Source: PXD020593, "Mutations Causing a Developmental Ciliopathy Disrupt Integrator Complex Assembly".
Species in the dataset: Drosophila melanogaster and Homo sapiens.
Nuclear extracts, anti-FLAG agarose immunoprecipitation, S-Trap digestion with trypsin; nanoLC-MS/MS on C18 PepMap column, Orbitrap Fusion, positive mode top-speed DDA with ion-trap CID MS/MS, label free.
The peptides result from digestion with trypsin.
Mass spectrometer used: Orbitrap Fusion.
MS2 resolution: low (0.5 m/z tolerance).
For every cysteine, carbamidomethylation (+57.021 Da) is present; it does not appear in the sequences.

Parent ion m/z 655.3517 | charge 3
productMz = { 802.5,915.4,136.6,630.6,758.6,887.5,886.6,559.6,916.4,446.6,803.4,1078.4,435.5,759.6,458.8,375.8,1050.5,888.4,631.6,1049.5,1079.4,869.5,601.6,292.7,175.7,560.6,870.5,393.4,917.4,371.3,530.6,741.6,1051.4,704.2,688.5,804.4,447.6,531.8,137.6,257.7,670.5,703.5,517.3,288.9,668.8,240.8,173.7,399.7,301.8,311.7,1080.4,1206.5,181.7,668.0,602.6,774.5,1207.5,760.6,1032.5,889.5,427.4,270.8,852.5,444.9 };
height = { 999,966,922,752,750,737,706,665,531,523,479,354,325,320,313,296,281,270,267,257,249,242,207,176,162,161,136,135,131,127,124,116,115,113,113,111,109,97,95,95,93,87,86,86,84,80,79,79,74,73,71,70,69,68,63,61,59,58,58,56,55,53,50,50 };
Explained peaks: 446.6 = y4+; 559.6 = y5+; 630.6 = y6+; 758.6 = y7+; 886.6 = y8+; 1049.5 = y9+; 530.6 = b4+; 601.6 = b5+; 688.5 = b6+; 802.5 = b7+; 915.4 = b8+; 1078.4 = b9+; 1206.5 = b10+; 668.0 = b11++; 703.5 = b12++; 741.6 = y7-NH3+; 670.5 = b6-H2O+; 371.3 = a3+; 447.6 = y4+ isotope; 560.6 = y5+ isotope; 602.6 = b5+ isotope; 631.6 = y6+ isotope; 759.6 = y7+ isotope; 803.4 = b7+ isotope; 916.4 = b8+ isotope; 1079.4 = b9+ isotope; 1207.5 = b10+ isotope
Possible sequences:
1. RLEMASNLYQQALASLR (confident, 99%)
Monoisotopic mass: 1963.0309 Da
Precursor mass error: +1.2 ppm
Intensity explained: 61%
Bond coverage: 10 of 16
From protein: Integrator complex subunit 7 (defl, Q9VT41)
Protein positions: 634-650
Species: Drosophila melanogaster
Precursor neutral mass: 1963.033 Da
Residues whose order the peaks leave open: R1-M4, A14-R17